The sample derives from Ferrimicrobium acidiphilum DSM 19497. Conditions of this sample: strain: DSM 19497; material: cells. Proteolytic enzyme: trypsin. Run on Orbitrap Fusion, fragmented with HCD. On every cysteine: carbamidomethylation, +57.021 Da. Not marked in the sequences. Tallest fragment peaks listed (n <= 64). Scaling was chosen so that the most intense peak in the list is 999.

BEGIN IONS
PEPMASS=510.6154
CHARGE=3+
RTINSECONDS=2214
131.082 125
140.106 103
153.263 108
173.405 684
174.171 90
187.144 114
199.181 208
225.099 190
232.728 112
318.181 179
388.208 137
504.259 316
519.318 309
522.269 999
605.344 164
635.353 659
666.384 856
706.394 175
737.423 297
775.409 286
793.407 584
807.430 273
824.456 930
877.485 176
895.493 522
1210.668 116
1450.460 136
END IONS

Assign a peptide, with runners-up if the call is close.
HSPSLLASAFTSLAK
Conf.: confident

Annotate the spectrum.
* 225.10 = b2+
* 318.18 = b6++
* 388.21 = b8-H2O++
* 504.26 = b5-H2O+
* 519.32 = y5+
* 522.27 = b5+
* 635.35 = b6+
* 666.38 = y6+
* 706.39 = b7+
* 737.42 = y7+
* 775.41 = b8-H2O+
* 807.43 = y8-NH3+
* 824.46 = y8+
* 877.49 = y9-H2O+
* 895.49 = y9+

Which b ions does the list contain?
b2, b5, b6 and b7.

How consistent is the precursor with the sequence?
Theory gives m/z 510.6156; the error is then -0.4 ppm.

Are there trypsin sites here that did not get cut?
The peptide contains none.

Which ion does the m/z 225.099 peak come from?
At m/z 225.099: b2+, corresponding to the first 2 residues (HS), charge 1+.